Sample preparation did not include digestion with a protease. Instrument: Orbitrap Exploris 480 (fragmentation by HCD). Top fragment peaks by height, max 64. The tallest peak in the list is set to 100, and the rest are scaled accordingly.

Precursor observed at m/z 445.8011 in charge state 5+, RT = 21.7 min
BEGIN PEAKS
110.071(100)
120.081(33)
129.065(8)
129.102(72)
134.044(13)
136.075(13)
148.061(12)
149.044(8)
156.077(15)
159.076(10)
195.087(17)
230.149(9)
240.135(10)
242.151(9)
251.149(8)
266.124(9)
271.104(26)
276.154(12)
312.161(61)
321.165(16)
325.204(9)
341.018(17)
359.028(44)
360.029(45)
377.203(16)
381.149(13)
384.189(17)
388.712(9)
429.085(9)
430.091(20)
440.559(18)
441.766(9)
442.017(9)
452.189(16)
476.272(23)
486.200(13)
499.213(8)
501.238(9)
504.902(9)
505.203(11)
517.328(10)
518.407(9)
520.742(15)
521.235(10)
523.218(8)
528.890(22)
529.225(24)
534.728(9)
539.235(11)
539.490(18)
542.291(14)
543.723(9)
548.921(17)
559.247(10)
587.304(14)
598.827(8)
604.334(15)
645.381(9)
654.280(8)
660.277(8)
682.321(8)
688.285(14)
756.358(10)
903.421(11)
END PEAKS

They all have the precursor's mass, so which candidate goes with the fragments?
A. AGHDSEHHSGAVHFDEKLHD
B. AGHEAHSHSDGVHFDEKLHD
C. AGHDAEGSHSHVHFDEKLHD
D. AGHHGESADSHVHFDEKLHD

Choice C, AGHDAEGSHSHVHFDEKLHD.

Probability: 99%
Fragment assignments: {"110.071": "imm H", "120.081": "imm F", "129.065": "b2", "134.044": "y1", "266.124": "b3", "271.104": "y2", "312.161": "y5-H2O++", "321.165": "y5++", "381.149": "b4", "384.189": "y3", "452.189": "b5", "520.742": "y8++", "528.890": "b15+++", "529.225": "b15+++ 13C", "543.723": "b11++", "548.921": "y14+++", "682.321": "y11++", "756.358": "y6", "903.421": "y7"}